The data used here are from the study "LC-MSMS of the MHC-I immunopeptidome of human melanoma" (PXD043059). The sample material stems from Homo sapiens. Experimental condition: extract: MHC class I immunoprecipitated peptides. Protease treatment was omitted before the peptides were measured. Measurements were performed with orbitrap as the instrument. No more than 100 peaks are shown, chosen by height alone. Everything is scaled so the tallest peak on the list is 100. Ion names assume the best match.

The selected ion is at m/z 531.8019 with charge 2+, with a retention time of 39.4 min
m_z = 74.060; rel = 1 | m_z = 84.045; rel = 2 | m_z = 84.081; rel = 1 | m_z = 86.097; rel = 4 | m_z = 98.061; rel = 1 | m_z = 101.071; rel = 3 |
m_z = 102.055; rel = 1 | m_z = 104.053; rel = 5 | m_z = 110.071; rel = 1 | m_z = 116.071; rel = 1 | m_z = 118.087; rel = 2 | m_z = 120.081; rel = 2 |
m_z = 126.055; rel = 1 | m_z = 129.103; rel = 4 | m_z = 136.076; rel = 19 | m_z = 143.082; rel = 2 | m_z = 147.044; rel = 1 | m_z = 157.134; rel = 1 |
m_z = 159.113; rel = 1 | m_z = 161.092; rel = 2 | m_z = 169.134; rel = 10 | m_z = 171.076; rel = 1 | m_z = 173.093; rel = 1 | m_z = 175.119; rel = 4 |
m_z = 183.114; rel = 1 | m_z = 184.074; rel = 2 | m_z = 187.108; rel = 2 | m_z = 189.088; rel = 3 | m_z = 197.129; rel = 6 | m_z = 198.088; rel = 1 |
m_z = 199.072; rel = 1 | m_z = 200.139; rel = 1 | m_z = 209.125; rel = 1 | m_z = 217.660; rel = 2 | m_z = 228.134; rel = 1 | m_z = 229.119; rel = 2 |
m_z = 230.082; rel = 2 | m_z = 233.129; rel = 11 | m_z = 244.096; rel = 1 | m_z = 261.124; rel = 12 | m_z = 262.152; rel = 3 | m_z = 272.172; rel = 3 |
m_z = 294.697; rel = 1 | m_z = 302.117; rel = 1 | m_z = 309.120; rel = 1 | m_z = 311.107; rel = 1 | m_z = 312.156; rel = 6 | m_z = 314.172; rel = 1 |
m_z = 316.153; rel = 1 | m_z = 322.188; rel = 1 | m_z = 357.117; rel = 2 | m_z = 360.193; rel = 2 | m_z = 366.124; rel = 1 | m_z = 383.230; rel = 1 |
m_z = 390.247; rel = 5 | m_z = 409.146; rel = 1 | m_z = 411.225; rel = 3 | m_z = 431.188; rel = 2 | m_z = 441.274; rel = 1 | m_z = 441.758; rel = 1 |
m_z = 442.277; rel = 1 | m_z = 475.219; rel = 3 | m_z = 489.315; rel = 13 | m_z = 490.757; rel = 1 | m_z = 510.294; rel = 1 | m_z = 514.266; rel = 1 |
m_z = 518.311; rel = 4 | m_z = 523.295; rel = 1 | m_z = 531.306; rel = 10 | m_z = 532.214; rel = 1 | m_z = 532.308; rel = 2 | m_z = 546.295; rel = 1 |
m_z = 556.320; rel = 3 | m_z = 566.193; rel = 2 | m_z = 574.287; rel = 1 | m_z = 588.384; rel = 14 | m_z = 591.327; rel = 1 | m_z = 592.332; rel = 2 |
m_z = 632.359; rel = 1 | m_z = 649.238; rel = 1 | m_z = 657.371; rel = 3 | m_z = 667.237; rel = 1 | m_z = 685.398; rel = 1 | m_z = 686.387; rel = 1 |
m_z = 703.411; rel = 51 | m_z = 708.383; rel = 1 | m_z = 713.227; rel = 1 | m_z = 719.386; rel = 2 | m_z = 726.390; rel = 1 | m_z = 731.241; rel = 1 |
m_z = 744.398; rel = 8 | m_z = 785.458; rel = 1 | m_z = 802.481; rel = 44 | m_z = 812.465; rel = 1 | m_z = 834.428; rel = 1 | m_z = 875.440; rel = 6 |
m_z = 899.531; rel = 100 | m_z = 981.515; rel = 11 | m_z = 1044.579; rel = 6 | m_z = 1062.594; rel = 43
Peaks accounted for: 84.081 imm. K-NH3, 136.076 imm. Y, 169.134 internal-PV-CO, 175.119 y1, 197.129 internal-PV, 233.129 a2, 261.124 b2, 262.152 y2, 294.697 y5(2+), 312.156 internal-PVD, 314.172 internal-VDV, 360.193 b3, 390.247 y3, 411.225 internal-PVDV, 441.758 y8-NH3(2+), 475.219 b4, 489.315 y4, 510.294 internal-PVDVV, 546.295 a5, 574.287 b5, 588.384 y5, 685.398 y6-H2O, 686.387 y6-NH3, 703.411 y6, 785.458 y7-NH3, 802.481 y7, 899.531 y8, 1062.594 p
Interpretation: YPVDVVKSR - 0.99
Molecular formula: C48H79N13O14
Calculated mass: 1061.5869 Da
Precursor error: +2.2 ppm
Backbone bonds with an ion: 8 of 8
From protein: Mitochondrial basic amino acids transporter (SLC25A29, Q8N8R3)
Location: 208-216
Species: Homo sapiens
Measured neutral mass: 1061.589 Da